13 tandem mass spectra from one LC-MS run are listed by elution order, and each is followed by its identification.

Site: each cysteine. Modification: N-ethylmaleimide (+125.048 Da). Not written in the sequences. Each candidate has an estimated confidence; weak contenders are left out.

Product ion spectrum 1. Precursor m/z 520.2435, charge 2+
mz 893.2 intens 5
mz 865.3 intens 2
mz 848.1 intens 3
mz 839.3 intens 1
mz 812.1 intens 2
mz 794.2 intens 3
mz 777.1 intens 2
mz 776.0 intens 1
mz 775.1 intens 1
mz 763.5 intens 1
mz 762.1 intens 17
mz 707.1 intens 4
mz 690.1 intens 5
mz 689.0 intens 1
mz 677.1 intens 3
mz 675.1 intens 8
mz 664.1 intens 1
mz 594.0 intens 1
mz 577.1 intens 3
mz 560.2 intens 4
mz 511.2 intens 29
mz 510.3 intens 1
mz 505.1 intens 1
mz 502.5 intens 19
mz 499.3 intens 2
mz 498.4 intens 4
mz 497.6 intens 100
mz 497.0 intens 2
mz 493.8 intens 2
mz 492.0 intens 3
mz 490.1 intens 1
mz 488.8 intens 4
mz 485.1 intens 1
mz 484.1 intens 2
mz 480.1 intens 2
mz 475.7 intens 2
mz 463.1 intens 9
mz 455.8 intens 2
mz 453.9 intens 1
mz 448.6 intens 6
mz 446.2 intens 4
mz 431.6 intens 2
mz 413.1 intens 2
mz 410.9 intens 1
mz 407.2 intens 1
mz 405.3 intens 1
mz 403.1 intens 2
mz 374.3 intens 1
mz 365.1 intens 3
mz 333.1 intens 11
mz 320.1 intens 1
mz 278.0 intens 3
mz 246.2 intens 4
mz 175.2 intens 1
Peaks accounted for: 246.2 -> y2, 278.0 -> b3, 333.1 -> y3, 365.1 -> b4, 446.2 -> y4, 463.1 -> y8^2+, 480.1 -> b5, 511.2 -> parent-H2O^2+, 560.2 -> y5, 577.1 -> b6-NH3, 675.1 -> y6, 690.1 -> b7-NH3, 707.1 -> b7, 762.1 -> y7, 794.2 -> b8, 848.1 -> b9-NH3
Best match: GGYSDNLSAR (99%)
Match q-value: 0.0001 | Order not shown by the fragments: A9-R10

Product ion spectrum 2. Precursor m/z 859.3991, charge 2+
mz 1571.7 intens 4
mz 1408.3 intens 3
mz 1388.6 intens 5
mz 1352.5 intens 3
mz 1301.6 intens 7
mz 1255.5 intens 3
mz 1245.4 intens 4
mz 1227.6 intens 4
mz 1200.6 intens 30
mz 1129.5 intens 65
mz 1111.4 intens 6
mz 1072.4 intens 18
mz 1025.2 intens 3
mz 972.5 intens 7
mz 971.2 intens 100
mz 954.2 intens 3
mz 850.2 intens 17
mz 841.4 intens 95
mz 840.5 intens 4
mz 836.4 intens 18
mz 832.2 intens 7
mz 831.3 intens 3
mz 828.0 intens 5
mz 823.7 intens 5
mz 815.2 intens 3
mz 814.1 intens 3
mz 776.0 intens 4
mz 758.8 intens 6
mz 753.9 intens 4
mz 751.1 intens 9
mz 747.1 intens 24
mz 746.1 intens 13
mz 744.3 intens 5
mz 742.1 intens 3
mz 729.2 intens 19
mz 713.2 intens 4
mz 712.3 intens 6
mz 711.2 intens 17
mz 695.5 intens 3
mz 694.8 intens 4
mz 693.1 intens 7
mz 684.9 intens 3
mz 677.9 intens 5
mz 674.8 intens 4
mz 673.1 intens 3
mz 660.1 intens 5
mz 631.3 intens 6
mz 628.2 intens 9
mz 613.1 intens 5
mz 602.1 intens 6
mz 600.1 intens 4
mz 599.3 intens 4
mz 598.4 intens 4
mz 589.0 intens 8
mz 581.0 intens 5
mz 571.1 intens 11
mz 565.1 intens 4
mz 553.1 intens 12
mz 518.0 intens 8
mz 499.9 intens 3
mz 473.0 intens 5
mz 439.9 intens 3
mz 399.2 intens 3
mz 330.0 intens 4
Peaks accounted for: 330.0 -> b3, 399.2 -> b4-H2O, 473.0 -> y3, 499.9 -> b5-H2O, 518.0 -> b5, 565.1 -> y10^2+, 571.1 -> b6-H2O, 589.0 -> b6, 602.1 -> y4, 628.2 -> b7-H2O, 694.8 -> y13^2+, 729.2 -> b8-H2O or y6-NH3, 746.1 -> y6, 747.1 -> b8, 751.1 -> y14^2+, 850.2 -> parent-H2O^2+, 971.2 -> y8, 1072.4 -> y9, 1111.4 -> y10-H2O, 1129.5 -> y10, 1200.6 -> y11, 1245.4 -> b13, 1301.6 -> y12, 1388.6 -> y13, 1408.3 -> b14, 1571.7 -> b15
Best match: TDLSTAGTPQGSEYYK (99%)
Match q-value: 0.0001 | Order not shown by the fragments: T1-D2, P9-Q10, G11-S12

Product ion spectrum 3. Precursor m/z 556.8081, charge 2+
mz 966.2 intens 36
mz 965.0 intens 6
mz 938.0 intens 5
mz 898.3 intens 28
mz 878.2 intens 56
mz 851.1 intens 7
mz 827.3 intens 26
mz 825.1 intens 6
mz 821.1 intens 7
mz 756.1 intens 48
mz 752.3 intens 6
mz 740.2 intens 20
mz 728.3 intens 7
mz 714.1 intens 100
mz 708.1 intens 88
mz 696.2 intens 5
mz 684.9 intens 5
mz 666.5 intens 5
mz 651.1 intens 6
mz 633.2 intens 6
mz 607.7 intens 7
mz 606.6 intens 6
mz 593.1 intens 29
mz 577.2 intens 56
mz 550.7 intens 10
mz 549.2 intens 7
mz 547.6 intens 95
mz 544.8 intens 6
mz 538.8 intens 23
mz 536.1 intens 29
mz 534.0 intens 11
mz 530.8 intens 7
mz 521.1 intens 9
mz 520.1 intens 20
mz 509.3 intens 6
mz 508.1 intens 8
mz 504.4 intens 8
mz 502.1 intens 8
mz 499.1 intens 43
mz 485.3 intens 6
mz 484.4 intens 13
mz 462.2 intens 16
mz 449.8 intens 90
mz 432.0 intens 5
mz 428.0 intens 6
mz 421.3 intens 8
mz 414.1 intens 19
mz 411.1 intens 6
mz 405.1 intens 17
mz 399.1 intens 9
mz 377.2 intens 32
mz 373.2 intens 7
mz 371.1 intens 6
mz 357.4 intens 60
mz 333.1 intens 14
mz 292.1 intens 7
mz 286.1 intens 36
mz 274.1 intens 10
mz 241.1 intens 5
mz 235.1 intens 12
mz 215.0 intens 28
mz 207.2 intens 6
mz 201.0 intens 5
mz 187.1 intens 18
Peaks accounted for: 187.1 -> a2, 215.0 -> b2, 286.1 -> b3, 357.4 -> y3 or y6^2+, 371.1 -> a4, 399.1 -> b4, 414.1 -> y7^2+, 449.8 -> y8^2+, 499.1 -> y9^2+, 502.1 -> y4-H2O, 508.1 -> a5, 520.1 -> y4, 521.1 -> y4 isotope, 536.1 -> b5, 547.6 -> parent-H2O^2+, 577.2 -> y5, 593.1 -> b6, 696.2 -> y6-H2O, 714.1 -> y6, 728.3 -> a7, 756.1 -> b7, 827.3 -> y7, 898.3 -> y8, 966.2 -> b9
Best match: DVAIHGYPLK (99%)
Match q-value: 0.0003 | Order not shown by the fragments: P8-L9

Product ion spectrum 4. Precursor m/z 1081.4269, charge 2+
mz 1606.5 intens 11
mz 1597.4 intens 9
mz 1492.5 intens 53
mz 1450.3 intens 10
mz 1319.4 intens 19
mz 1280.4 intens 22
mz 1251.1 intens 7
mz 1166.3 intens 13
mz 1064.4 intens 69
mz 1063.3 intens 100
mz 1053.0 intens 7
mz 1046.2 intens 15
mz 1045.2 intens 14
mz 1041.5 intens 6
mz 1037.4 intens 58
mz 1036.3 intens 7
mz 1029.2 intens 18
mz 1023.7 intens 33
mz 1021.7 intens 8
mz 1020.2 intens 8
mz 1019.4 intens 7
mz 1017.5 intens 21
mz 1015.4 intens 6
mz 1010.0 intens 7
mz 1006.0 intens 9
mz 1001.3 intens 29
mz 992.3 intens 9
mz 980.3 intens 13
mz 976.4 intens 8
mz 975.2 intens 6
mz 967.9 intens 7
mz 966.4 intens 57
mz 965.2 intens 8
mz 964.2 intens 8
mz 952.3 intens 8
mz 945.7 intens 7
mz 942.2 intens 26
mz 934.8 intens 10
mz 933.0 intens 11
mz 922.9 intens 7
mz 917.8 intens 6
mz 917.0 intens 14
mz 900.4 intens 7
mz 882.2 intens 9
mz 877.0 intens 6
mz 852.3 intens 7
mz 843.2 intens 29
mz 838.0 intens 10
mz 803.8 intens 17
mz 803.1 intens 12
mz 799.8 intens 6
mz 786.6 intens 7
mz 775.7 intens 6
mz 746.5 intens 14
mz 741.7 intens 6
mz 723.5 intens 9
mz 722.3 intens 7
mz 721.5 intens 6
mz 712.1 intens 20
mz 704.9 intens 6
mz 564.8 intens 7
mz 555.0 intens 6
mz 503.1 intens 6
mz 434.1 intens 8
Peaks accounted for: 434.1 -> y3, 712.1 -> y5, 746.5 -> y12^2+, 803.8 -> y13^2+, 843.2 -> y6, 882.2 -> b7, 942.2 -> y15^2+, 980.3 -> y7, 1020.2 -> y8-NH3, 1023.7 -> y16^2+, 1037.4 -> y8, 1166.3 -> y9, 1280.4 -> y10, 1319.4 -> b11, 1450.3 -> b12, 1492.5 -> y12, 1597.4 -> b13, 1606.5 -> y13
Best match: DYYNNPDNEGHMFMQMR (99%)
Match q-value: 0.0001 | Order not shown by the fragments: Y3-N4, P6-D7, Q15-R17

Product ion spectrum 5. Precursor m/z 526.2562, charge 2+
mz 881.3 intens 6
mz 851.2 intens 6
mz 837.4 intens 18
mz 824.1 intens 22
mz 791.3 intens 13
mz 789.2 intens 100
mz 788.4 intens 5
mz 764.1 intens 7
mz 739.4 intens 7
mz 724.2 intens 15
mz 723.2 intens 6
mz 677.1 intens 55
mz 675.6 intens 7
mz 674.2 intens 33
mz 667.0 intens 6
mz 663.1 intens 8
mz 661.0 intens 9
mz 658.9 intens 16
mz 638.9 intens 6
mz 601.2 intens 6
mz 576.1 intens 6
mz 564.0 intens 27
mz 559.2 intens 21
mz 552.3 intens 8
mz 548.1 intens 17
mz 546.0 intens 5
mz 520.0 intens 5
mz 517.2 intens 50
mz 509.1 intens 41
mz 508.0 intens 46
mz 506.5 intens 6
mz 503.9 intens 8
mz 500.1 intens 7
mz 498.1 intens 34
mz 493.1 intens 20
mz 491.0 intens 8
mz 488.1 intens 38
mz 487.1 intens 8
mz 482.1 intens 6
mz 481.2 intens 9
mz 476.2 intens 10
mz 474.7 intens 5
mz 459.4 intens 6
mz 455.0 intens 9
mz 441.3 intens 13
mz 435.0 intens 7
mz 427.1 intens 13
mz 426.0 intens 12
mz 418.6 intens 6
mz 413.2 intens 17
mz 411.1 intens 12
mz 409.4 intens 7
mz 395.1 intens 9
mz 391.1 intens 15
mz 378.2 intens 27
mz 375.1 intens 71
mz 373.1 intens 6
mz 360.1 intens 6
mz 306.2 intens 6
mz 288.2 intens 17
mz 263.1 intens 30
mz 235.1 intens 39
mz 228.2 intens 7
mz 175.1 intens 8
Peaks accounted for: 175.1 -> y1, 235.1 -> a2, 263.1 -> b2, 288.2 -> y2, 360.1 -> b3-H2O, 375.1 -> y3, 378.2 -> b3, 395.1 -> y7^2+, 488.1 -> y4, 493.1 -> b4, 517.2 -> parent-H2O^2+, 546.0 -> b5-H2O, 559.2 -> y5, 564.0 -> b5, 674.2 -> y6, 677.1 -> b6, 764.1 -> b7, 789.2 -> y7
Best match: DFDDALSIR (99%)
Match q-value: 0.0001 | Order not shown by the fragments: D1-F2

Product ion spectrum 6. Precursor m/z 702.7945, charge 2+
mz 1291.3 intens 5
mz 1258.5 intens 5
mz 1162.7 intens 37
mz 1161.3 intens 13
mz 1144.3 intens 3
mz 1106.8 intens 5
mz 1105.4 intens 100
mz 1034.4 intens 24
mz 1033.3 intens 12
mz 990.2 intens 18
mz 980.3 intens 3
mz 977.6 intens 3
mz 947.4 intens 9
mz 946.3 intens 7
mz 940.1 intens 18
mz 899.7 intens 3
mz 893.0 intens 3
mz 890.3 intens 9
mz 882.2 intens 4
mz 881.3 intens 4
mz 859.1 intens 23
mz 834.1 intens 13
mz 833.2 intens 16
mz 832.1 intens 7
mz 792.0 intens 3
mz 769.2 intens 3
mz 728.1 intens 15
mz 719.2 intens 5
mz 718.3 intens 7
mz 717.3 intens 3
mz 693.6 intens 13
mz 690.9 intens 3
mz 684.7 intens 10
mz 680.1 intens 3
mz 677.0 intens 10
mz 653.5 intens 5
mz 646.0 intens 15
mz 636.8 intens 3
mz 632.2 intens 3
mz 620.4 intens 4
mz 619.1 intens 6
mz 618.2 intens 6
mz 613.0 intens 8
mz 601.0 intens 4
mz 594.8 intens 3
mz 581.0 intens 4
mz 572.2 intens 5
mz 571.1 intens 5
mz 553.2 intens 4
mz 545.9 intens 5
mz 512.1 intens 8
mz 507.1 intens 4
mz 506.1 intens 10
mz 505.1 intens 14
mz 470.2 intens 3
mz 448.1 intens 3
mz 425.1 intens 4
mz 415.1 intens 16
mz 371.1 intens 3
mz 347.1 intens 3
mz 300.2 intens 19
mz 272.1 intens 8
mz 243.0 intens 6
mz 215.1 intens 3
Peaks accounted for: 272.1 -> a2, 300.2 -> b2, 415.1 -> b3, 425.1 -> y3, 512.1 -> y4, 553.2 -> y9^2+, 613.0 -> y5, 646.0 -> y10^2+, 677.0 -> b5, 693.6 -> parent-H2O^2+, 728.1 -> y6, 792.0 -> b6, 859.1 -> y7, 893.0 -> b7, 980.3 -> b8, 990.2 -> y8, 1105.4 -> y9, 1291.3 -> y10
Best match: IWDMMDTSYDK (99%)
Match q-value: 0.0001 | Order not shown by the fragments: Y9-K11

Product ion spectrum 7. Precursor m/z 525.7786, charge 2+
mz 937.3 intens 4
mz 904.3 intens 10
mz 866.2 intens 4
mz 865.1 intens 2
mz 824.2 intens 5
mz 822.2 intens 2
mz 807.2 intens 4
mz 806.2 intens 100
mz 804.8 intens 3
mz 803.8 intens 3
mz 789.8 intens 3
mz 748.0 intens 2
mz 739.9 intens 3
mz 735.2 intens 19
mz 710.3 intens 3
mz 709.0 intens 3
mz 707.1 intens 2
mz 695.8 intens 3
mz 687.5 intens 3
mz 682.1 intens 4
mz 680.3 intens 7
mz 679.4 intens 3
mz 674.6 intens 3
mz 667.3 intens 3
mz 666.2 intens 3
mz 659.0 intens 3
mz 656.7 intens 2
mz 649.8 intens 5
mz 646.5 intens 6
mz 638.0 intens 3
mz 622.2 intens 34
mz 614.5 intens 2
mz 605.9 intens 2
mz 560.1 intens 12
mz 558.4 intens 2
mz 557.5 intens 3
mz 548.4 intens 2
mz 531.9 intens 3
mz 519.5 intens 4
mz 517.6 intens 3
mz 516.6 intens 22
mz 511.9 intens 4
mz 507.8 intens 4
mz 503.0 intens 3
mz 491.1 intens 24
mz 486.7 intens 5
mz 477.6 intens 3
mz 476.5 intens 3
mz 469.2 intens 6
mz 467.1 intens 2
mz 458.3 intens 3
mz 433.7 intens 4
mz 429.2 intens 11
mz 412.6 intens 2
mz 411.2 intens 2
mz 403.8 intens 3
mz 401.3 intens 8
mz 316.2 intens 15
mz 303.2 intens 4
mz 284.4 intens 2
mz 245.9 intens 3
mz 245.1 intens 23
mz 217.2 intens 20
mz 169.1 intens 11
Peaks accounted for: 217.2 -> a2, 245.1 -> b2, 303.2 -> y3, 316.2 -> b3, 411.2 -> b4-H2O, 429.2 -> b4, 491.1 -> y5, 516.6 -> parent-H2O^2+, 560.1 -> b5, 622.2 -> y6, 735.2 -> y7, 806.2 -> y8, 807.2 -> y8 isotope, 904.3 -> b9, 937.3 -> y9
Best match: LMAIMGMGVK (99%)
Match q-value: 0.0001 | Order not shown by the fragments: G6-M7, G8-V9

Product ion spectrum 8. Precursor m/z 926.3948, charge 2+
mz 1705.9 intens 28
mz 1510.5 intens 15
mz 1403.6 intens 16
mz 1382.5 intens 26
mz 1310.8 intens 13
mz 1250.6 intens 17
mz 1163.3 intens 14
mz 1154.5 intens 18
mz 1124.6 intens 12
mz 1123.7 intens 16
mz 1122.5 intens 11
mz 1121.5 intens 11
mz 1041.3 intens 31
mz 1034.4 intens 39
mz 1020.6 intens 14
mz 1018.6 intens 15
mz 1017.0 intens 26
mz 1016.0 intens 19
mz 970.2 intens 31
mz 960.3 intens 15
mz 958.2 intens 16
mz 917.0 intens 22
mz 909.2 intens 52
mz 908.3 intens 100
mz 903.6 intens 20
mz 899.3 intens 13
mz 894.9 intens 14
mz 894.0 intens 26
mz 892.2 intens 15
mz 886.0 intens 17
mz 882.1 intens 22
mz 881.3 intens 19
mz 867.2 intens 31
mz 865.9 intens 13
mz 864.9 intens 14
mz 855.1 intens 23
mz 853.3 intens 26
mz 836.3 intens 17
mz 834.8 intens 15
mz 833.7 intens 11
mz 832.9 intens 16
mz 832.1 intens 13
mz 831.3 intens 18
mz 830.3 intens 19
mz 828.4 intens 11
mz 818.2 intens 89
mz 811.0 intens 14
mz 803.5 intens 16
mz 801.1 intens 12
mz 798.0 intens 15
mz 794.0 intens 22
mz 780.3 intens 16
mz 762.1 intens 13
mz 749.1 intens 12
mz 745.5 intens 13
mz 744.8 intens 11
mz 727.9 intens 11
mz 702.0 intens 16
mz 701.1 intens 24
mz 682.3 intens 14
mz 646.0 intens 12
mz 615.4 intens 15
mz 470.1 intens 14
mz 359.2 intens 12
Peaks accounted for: 470.1 -> b5, 970.2 -> y7, 1041.3 -> y8, 1154.5 -> y9, 1382.5 -> y10, 1403.6 -> b11-NH3, 1510.5 -> y11
Best match: ANGVQCLACYM[+15.9949]EAGR (90%)
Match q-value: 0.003 | Order not shown by the fragments: A1-V4, C9-R15

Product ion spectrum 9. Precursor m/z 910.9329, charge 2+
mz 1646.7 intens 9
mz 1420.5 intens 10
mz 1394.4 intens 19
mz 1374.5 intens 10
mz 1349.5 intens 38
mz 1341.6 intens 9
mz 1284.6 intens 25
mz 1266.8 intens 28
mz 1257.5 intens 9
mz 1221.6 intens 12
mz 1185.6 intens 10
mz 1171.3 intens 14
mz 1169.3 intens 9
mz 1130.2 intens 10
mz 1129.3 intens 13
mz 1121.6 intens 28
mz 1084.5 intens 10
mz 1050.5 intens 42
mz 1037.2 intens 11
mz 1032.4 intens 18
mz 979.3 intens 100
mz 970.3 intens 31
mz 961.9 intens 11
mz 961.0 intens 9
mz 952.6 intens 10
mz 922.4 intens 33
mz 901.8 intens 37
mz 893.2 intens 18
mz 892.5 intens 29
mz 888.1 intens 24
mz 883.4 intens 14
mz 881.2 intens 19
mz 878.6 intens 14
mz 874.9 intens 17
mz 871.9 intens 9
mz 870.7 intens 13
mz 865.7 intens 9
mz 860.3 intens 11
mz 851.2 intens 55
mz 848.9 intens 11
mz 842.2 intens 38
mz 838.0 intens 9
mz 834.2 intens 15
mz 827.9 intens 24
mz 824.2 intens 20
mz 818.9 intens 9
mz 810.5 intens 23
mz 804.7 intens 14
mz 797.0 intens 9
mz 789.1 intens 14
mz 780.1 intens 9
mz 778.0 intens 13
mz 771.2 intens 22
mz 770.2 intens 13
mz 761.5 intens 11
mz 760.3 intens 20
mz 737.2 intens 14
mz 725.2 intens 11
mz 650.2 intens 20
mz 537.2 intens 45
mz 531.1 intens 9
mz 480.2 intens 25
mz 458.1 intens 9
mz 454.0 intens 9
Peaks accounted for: 480.2 -> y4, 537.2 -> y5, 650.2 -> y6, 737.2 -> y7, 771.2 -> b7, 842.2 -> b8, 851.2 -> y8, 901.8 -> parent-H2O^2+, 922.4 -> y9, 970.3 -> b10, 979.3 -> y10, 1032.4 -> y11-H2O, 1050.5 -> y11, 1084.5 -> b11, 1121.6 -> y12, 1171.3 -> b12, 1284.6 -> b13, 1341.6 -> b14, 1349.5 -> y13, 1420.5 -> y14, 1646.7 -> b17
Best match: AEVTACAAGANSIGSAFR (99%)
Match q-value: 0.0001 | Order not shown by the fragments: A1-T4, S15-F17

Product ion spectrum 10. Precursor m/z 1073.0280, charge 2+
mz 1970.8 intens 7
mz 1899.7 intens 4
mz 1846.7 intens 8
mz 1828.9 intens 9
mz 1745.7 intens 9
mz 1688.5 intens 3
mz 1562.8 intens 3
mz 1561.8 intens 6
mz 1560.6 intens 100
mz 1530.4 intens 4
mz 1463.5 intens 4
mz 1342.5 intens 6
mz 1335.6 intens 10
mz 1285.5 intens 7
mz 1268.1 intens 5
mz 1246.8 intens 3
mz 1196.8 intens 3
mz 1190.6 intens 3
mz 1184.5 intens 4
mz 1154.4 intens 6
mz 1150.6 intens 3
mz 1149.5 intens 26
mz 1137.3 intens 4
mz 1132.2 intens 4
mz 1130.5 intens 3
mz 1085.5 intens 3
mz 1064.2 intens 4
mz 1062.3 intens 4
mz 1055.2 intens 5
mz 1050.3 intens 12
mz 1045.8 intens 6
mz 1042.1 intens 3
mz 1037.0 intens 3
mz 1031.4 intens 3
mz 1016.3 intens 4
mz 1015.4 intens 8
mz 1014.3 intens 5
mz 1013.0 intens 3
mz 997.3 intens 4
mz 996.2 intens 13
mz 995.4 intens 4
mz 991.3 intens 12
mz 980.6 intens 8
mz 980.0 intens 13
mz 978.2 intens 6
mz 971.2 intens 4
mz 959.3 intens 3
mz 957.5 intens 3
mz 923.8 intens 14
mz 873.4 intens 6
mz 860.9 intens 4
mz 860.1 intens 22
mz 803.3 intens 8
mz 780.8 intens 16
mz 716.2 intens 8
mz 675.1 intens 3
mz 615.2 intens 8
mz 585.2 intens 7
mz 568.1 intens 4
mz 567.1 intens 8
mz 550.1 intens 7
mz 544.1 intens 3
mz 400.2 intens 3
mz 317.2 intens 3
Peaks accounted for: 317.2 -> y3, 400.2 -> b4, 544.1 -> y5, 567.1 -> b6-H2O, 585.2 -> b6, 615.2 -> y6, 716.2 -> y7, 780.8 -> y15^2+, 803.3 -> y8, 873.4 -> y17^2+, 923.8 -> y18^2+, 980.6 -> y19^2+, 991.3 -> y10, 996.2 -> b9, 997.3 -> b9 isotope, 1062.3 -> y11, 1137.3 -> b11-NH3, 1149.5 -> y12, 1150.6 -> y12 isotope, 1154.4 -> b11, 1285.5 -> b12, 1335.6 -> y13, 1342.5 -> b13, 1463.5 -> y14, 1560.6 -> y15, 1561.8 -> y15 isotope, 1745.7 -> y17, 1828.9 -> b18, 1846.7 -> y18, 1899.7 -> b19, 1970.8 -> b20
Best match: NALTGQPQWSAMGSTANLAAR (99%)
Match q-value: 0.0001 | Order not shown by the fragments: N1-A2, G5-Q6, N17-L18

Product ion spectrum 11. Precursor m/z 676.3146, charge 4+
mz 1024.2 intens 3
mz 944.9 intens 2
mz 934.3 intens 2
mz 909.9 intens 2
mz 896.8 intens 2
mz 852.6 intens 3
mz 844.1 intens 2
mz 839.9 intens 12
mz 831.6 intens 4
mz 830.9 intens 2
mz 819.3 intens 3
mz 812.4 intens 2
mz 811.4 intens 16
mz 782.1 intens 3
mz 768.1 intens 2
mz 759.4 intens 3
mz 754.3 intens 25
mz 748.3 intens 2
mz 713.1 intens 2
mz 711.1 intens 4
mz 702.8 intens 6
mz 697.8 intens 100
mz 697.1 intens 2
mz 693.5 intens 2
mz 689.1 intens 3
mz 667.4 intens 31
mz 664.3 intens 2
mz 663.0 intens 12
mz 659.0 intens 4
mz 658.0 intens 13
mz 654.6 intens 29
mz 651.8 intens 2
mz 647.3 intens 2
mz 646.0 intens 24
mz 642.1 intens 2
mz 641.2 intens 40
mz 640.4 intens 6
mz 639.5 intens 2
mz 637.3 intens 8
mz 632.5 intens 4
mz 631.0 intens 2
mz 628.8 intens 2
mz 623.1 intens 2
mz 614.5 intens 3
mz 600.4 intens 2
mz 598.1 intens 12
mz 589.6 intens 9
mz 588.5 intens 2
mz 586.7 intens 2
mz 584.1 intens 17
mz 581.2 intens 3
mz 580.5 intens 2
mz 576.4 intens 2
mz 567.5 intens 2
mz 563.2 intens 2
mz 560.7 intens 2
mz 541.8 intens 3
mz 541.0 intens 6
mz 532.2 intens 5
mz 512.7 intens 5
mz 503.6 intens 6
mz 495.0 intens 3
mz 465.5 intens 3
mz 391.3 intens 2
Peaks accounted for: 598.1 -> b10^2+, 646.0 -> b11-H2O^2+, 654.6 -> b11^2+, 697.8 -> y11^2+, 754.3 -> y12^2+, 811.4 -> y13^2+, 839.9 -> y14^2+
Best match: EVHDSCNNGNIINWQALIHEDR (90%)
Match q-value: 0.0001 | Order not shown by the fragments: E1-N8, I12-R22

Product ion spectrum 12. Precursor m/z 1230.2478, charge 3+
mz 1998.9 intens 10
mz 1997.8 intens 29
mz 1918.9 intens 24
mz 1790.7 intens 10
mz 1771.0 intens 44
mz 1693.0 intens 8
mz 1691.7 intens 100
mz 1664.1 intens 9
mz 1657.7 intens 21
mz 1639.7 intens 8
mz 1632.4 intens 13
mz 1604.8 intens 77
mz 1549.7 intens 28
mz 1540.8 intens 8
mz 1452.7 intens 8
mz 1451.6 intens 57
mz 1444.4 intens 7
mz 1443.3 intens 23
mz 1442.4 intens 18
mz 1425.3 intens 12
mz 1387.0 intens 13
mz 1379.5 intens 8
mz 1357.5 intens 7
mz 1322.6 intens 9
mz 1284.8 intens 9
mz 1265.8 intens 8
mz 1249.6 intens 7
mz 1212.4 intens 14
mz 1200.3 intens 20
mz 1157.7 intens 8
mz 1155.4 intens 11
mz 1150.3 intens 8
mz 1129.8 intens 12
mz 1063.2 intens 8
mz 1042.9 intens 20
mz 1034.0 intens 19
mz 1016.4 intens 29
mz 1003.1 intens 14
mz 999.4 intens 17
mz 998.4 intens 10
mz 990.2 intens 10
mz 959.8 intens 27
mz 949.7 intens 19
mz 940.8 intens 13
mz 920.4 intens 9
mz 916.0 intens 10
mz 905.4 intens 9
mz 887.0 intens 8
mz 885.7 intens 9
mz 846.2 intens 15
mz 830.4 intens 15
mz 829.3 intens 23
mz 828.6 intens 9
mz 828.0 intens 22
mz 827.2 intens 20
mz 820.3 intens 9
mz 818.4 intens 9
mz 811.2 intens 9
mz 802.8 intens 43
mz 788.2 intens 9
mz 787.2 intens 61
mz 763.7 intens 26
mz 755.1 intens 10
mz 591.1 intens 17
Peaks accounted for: 591.1 -> y5, 755.1 -> b7, 787.2 -> y7, 788.2 -> y7 isotope, 802.8 -> y15^2+, 829.3 -> b16^2+, 846.2 -> y16^2+, 885.7 -> b17^2+, 905.4 -> b18-H2O^2+, 949.7 -> b19^2+, 959.8 -> y19^2+, 999.4 -> b20^2+, 1016.4 -> y20^2+, 1034.0 -> b21-H2O^2+, 1042.9 -> b21^2+, 1150.3 -> y10, 1155.4 -> b23^2+, 1200.3 -> b11, 1212.4 -> b25^2+, 1265.8 -> y11, 1322.6 -> y12, 1379.5 -> y13, 1387.0 -> b28^2+, 1451.6 -> b29^2+, 1540.8 -> b31-H2O^2+, 1549.7 -> b31^2+, 1604.8 -> y15, 1639.7 -> b16-H2O, 1657.7 -> b16, 1664.1 -> b33^2+, 1691.7 -> y16, 1790.7 -> y17, 1918.9 -> y19, 1997.8 -> b20, 1998.9 -> b20 isotope
Best match: AGMMHNLNDTDGSVTIIGAVSPQGGDFSEPVTQNTK (90%)
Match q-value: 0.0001 | Order not shown by the fragments: A1-L7, N8-D11, G12-I16, G18-A19, P22-Q23, F27-S28, P30-V31, T32-Q33, N34-K36

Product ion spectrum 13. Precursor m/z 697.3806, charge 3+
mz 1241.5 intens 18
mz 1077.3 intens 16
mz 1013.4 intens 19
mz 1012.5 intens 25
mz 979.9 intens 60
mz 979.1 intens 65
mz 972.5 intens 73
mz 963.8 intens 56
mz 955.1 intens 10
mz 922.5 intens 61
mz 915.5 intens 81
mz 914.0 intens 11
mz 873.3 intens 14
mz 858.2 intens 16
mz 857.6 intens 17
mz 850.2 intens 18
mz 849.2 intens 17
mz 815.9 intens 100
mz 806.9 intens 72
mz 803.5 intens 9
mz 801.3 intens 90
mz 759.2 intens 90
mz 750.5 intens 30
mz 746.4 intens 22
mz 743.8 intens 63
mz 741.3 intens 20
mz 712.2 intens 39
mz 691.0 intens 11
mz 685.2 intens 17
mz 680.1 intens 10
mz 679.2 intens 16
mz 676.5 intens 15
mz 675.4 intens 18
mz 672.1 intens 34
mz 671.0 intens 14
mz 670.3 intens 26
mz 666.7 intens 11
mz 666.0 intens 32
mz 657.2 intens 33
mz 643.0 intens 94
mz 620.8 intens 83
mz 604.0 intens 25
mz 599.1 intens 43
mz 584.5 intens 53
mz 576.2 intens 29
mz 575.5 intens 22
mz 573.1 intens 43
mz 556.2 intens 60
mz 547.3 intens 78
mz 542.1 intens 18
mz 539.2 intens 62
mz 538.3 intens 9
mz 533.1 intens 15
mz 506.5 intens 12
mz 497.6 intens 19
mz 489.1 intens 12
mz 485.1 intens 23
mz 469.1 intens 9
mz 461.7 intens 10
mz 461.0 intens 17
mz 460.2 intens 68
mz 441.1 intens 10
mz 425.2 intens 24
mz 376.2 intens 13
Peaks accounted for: 460.2 -> y4, 461.0 -> y4 isotope, 461.7 -> y8^2+, 497.6 -> b10-H2O^2+, 506.5 -> b10^2+, 542.1 -> a5, 556.2 -> b11^2+, 573.1 -> y5, 584.5 -> b12^2+, 666.0 -> b13^2+ or b6-H2O, 672.1 -> y6, 759.2 -> y7, 815.9 -> b16^2+, 873.3 -> b17^2+, 914.0 -> b18-H2O^2+, 922.5 -> y8 or b18^2+, 955.1 -> b9, 972.5 -> b19^2+, 979.1 -> y9
Best match: GVHIYNLGTGVGYSVLDVVK (99%)
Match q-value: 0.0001 | Order not shown by the fragments: G1-T9

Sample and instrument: Peptides were generated by digestion with trypsin. Instrument = Orbitrap Fusion Lumos; fragmentation = CID. Fragments were measured at unit resolution, so match them within 0.5 m/z.